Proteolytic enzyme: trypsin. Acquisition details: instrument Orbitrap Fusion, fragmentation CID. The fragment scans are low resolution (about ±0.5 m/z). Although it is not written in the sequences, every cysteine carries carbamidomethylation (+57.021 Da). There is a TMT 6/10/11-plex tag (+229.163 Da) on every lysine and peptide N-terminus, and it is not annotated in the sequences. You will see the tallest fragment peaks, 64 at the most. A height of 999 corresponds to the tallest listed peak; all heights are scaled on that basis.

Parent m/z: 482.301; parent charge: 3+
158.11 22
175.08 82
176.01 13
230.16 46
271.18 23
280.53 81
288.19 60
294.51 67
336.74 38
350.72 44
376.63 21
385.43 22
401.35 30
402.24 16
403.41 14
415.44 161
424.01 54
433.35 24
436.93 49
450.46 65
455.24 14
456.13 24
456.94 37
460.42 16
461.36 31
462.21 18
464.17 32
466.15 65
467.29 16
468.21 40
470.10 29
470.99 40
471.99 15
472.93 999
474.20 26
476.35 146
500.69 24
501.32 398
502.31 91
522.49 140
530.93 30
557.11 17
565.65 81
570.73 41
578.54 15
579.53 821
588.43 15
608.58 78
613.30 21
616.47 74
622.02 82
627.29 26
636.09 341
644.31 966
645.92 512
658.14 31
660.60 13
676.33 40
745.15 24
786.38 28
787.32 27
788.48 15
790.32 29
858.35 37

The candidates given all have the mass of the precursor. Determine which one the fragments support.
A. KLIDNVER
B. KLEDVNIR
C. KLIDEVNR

It's B: KLEDVNIR. Matches among the b and y ions: 7 for A, 14 for B and 7 for C.

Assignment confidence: 99%
Fragment annotation: 158.11 (y1-NH3), 175.08 (y1), 271.18 (y2-NH3), 288.19 (y2), 415.44 (b3²⁺), 472.93 (b4²⁺), 476.35 (parent-H2O³⁺), 501.32 (y4), 502.31 (y4+i), 522.49 (b5²⁺), 579.53 (b6²⁺), 616.47 (y5), 636.09 (b7²⁺), 858.35 (y7)